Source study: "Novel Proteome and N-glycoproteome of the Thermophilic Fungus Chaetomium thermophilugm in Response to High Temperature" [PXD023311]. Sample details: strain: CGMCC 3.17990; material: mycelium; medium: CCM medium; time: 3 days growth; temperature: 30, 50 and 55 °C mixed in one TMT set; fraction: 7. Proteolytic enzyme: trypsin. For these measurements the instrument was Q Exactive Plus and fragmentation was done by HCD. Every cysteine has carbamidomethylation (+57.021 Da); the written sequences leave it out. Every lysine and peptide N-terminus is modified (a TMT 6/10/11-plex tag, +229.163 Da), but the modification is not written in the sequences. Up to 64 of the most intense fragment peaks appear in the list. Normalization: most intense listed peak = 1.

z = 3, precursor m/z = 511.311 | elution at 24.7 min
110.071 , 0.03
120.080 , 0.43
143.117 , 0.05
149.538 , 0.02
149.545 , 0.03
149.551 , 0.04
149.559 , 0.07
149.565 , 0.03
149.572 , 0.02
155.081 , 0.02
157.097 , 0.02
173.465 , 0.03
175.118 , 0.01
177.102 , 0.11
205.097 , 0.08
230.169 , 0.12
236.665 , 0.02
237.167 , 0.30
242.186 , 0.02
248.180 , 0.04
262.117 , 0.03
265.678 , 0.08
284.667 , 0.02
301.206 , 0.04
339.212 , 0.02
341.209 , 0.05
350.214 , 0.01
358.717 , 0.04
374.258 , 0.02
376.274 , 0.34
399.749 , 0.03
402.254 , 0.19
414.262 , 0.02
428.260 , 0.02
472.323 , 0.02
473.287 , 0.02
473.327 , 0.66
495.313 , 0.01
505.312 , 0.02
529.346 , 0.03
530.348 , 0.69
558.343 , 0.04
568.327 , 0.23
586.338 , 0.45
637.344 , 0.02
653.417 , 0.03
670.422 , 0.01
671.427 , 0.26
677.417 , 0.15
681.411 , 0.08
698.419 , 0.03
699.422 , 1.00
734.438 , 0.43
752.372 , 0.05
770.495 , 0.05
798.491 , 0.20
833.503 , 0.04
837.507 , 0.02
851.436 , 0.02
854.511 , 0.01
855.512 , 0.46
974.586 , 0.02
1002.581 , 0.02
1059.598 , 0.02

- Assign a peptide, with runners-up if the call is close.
  ATPSLVGFGPK 0.99

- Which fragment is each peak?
  120.080 -> immonium F, 155.081 -> GP internal, 157.097 -> VG internal, 177.102 -> GF-CO internal, 205.097 -> GF internal, 230.169 -> intact tag, 237.167 -> y(2)++, 262.117 -> GFG internal, 265.678 -> y(3)++, 301.206 -> b(1), 339.212 -> y(4)++, 374.258 -> a(2), 376.274 -> y(1), 402.254 -> b(2), 473.327 -> y(2), 505.312 -> prec-H2O+++, 530.348 -> y(3), 558.343 -> a(4), 568.327 -> b(4)-H2O, 586.338 -> b(4), 671.427 -> a(5), 677.417 -> y(4), 681.411 -> b(5)-H2O, 699.422 -> b(5), 734.438 -> y(5), 770.495 -> a(6), 798.491 -> b(6), 833.503 -> y(6), 837.507 -> b(7)-H2O, 855.512 -> b(7), 974.586 -> a(8), 1002.581 -> b(8), 1059.598 -> b(9)

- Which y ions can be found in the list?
  y1, y2, y3, y4, y5 and y6.